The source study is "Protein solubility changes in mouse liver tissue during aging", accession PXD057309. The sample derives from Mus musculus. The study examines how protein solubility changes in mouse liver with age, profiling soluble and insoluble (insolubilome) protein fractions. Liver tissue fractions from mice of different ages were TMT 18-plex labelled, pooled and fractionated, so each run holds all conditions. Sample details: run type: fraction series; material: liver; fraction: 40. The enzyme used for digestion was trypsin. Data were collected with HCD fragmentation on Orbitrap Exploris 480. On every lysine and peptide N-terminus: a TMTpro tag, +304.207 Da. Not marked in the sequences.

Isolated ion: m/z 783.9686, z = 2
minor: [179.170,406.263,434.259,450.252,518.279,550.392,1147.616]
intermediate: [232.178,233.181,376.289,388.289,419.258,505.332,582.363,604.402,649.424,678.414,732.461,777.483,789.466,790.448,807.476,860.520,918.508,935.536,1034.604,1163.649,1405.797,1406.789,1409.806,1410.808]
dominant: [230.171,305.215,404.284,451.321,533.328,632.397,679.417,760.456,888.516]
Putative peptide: VEVQQPMK - high, 99%
PTMs: only the fixed ones | Error: +8.3 ppm | Explained intensity: 77% | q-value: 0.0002 | Neutral mass: 1565.923 Da
Fragment ions:
451.321: y(1)
582.363: y(2)
679.417: y(3)
807.476: y(4)
935.536: y(5)
1034.604: y(6)
1163.649: y(7)
404.284: b(1)
533.328: b(2)
632.397: b(3)
760.456: b(4)
888.516: b(5)
789.466: y(4)-H2O
790.448: y(4)-NH3
918.508: y(5)-NH3
376.289: a(1)
505.332: a(2)
604.402: a(3)
732.461: a(4)
860.520: a(5)
305.215: cleaved tag